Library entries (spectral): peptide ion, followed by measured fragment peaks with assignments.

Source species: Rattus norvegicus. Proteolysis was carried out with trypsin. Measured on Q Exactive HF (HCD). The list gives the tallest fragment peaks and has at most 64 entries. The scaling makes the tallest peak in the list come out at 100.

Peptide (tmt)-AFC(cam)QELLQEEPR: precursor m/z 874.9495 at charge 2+
101.071 4 immonium Q
110.072 7
136.076 4
138.055 6
175.119 13 y1
204.088 4
230.171 43 cleaved tag
248.181 9
255.145 25 y2-NH3
258.108 4 int QE
272.172 100 y2
273.213 13 a1
301.207 33 b1
304.301 5
344.250 22
358.231 5
376.277 13
401.214 14 y3
420.282 5 a2
434.259 8
448.277 14 b2
452.203 5
499.272 15
523.346 5
530.259 5 y4
539.338 4
543.333 9
581.237 5
608.309 8 b3
658.308 6 y5
662.330 4
705.380 6
736.367 8 b4
771.404 7 y6
829.441 5
837.413 4 a5
840.805 12
841.140 12
847.448 8
865.410 22 b5
865.933 6 precursor-H2O(2+)
866.427 20 precursor-NH3(2+)
884.484 11 y7
978.492 20 b6
1013.520 6 y8
1091.576 14 b7
1141.594 7 y9
1142.581 3
1169.642 17
1219.639 9 b8
1301.622 11 y10
1348.685 11 b9
1448.684 14 y11
1449.688 14 y11 iso1
1450.713 6
1477.723 21 b10
1519.705 7
1520.724 8
1574.742 4
1590.776 7
1591.762 23
1592.759 27
1595.754 8
1596.797 4
Certainty: high, 99%